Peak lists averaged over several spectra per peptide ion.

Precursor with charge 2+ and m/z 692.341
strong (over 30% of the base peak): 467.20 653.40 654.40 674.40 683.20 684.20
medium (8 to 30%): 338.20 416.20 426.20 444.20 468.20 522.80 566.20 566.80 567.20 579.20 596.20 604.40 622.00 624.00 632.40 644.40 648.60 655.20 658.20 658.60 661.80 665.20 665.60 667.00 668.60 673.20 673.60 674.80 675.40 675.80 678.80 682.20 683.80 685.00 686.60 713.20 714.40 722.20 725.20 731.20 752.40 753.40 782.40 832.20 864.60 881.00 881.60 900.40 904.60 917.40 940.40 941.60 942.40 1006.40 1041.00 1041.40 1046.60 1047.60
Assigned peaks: 338.20 -> y2, 467.20 -> y3, 566.20 -> y4, 653.40 -> y5, 752.40 -> y6, 940.40 -> y8, 1041.40 -> y9, 444.20 -> b5, 632.40 -> b7, 731.20 -> b8, 917.40 -> b10, 1046.60 -> b11, 426.20 -> b5-H2O, 416.20 -> a5, 683.20 -> precursor-H2O^2+, 468.20 -> y3 isotope, 654.40 -> y5 isotope, 753.40 -> y6 isotope, 941.60 -> y8 isotope, 1047.60 -> b11 isotope
Rank 1: GGDLTSTVSVEYR
Reliability: 99%
Molecular formula: C58H94N16O23; Calculated monoisotopic mass: 1382.6678 Da; Share of listed intensity explained: 46%; Cleavages seen: 7 of 12; Stretches of unproven order: G1-L4, S6-T7, Y12-R13

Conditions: The sample is from Danio rerio. Note that fragmentation was by CID. Fragments were measured at unit resolution, so match them within 0.5 m/z.